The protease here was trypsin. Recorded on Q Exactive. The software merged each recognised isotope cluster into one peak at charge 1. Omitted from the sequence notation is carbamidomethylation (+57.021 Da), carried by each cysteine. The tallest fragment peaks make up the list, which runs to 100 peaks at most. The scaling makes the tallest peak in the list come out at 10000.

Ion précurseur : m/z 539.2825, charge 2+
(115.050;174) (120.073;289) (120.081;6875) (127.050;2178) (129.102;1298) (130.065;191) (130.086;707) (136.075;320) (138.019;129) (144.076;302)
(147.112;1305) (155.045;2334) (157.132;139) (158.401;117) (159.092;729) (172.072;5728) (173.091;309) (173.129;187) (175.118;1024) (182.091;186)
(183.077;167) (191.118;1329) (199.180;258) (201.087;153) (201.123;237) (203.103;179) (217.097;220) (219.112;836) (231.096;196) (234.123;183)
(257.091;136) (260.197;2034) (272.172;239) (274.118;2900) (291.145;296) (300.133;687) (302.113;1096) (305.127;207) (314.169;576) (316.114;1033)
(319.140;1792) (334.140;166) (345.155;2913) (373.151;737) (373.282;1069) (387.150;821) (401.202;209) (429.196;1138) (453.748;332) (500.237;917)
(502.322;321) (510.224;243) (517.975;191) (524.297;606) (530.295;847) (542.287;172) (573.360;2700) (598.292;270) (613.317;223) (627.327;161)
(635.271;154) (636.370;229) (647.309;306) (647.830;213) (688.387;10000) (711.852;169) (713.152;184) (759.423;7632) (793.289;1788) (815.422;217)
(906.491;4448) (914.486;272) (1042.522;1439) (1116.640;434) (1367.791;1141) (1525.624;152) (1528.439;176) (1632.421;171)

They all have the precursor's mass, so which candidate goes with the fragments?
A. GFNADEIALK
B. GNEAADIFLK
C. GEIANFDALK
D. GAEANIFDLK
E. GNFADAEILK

E (GNFADAEILK). Count of matched b and y ions: 6 for A, 5 for B, 2 for C, 2 for D and 11 for E.

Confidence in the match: 99%
Interpreted peaks: 147.112 y1 | 260.197 y2 | 373.282 y3 | 502.322 y4 | 573.360 y5 | 688.387 y6 | 759.423 y7 | 906.491 y8 | 453.748 y8++ | 172.072 b2 | 319.140 b3 | 129.102 y1-H2O | 130.086 y1-NH3 | 155.045 b2-NH3 | 302.113 b3-NH3 | 373.151 b4-NH3 | 144.076 a2 | 291.145 a3 | 173.091 int AE-CO | 183.077 int AE-H2O | 191.118 int FA-CO | 201.087 int AE | 219.112 int FA | 314.169 int AEI | 316.114 int DAE | 334.140 int FAD | 387.150 int ADAE | 429.196 int DAEI | 120.081 imm. F